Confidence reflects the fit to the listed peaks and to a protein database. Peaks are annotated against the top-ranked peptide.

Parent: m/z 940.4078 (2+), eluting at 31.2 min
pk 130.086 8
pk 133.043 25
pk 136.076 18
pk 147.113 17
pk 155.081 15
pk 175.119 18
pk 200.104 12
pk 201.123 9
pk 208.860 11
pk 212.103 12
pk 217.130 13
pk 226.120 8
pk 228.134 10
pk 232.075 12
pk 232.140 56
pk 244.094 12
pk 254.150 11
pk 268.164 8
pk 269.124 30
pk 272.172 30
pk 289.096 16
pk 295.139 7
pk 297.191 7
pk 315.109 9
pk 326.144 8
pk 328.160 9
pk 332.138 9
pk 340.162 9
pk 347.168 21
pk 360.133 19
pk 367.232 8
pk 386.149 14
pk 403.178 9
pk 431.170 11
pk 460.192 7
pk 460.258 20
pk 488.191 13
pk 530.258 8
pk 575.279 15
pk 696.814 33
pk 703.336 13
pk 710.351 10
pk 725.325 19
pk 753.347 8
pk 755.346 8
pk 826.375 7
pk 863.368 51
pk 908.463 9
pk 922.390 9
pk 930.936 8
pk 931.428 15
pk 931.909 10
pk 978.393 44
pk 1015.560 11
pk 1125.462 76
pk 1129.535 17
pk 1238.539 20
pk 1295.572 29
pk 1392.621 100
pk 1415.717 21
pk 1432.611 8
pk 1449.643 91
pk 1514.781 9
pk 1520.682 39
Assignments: y1 +R = 175.119, y2 +G = 232.140, y3 +D = 347.168, y5 +DI = 575.279, y6 +Q = 703.336, y7 +C[Carbamidomethyl] = 863.368, y8 +D = 978.393, y9 +F = 1125.462, y10 +L = 1238.539, y11 +G = 1295.572, y12 +P = 1392.621, y12++ = 696.814, y13 +G = 1449.643, y13++ = 725.325, y14 +A = 1520.682, b3 +AGA = 200.104, b4 +C[Carbamidomethyl] = 360.133, b5 +A = 431.170, b6 +G = 488.191, b9 +PGL = 755.346, y13-NH3 = 1432.611, a4 = 332.138, a5 = 403.178, internal GP = 155.081, internal GPG = 212.103, internal AGP = 226.120, internal AC[Carbamidomethyl] = 232.075, internal QD = 244.094, internal PGL = 268.164, internal C[Carbamidomethyl]Q = 289.096, internal C[Carbamidomethyl]AGP = 386.149, internal PGLFD = 530.258, imm C(cam) = 133.043
Best hit: AGAC[Carbamidomethyl]AGPGLFDC[Carbamidomethyl]QDIDGR
Confidence: 99%
Elemental formula: C76H118N24O28S2
Theoretical neutral mass: 1878.7989 Da
Mass error: +1.2 ppm
Explained intensity: 69%
Cleavages seen: 14 of 17
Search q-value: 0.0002

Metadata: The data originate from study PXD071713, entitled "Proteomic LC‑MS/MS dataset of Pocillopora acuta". Organism of origin: Pocillopora acuta. Conditions of this sample: material: whole larvae (pool of 10); time: stage 4 settler. The digest was prepared with trypsin. Instrument and fragmentation method: Q Exactive HF, HCD.